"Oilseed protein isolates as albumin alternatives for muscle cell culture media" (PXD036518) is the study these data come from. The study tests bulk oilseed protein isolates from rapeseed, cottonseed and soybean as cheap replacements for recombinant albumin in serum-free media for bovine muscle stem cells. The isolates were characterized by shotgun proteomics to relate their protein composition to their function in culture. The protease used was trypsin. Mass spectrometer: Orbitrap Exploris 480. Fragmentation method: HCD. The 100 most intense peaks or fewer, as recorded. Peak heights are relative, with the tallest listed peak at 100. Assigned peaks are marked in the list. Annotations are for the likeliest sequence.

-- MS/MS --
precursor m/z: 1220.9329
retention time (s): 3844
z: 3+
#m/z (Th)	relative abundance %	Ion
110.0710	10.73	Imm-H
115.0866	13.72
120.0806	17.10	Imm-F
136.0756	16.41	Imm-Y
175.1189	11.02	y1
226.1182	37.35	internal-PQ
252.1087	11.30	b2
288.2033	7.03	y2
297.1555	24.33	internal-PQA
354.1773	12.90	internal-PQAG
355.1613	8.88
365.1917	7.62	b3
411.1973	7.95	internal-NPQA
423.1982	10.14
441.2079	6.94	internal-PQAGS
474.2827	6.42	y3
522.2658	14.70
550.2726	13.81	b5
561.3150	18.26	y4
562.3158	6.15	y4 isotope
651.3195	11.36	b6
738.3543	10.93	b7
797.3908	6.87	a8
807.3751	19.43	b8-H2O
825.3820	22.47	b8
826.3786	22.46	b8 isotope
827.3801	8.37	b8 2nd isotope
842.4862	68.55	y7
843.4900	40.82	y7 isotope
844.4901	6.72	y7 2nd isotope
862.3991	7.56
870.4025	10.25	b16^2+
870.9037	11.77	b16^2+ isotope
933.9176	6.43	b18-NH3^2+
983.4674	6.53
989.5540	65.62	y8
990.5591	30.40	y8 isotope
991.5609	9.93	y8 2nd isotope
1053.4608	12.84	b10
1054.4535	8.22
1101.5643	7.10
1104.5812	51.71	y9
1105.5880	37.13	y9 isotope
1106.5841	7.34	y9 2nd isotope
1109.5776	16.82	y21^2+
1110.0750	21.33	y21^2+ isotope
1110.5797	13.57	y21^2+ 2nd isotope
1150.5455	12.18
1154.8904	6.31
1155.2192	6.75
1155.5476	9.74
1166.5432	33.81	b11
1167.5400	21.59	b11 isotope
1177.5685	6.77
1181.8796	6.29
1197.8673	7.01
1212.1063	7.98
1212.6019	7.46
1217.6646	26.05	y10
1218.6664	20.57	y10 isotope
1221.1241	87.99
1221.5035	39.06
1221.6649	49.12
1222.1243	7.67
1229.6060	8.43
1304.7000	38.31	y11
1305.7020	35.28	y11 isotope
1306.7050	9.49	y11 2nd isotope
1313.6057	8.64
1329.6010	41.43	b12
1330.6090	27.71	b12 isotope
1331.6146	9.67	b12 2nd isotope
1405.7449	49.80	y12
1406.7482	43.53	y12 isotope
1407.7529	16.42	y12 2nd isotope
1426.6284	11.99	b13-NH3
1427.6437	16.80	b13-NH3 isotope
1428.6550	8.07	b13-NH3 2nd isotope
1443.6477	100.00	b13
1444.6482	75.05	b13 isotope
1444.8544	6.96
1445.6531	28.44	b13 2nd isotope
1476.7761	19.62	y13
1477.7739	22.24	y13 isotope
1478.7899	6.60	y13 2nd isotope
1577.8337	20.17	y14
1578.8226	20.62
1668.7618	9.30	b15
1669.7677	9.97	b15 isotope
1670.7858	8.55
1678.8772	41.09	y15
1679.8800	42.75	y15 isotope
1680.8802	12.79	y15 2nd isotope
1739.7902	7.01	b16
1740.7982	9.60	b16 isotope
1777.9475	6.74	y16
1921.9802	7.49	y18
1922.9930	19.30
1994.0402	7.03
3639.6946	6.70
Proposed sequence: HNIGQTSSP[+15.9949]DIYNPQAGSVTTATSLDFPALSWLR
Estimated confidence: 75%
Also possible: other (confidence 25%)
Neutral mass: 3659.777 Da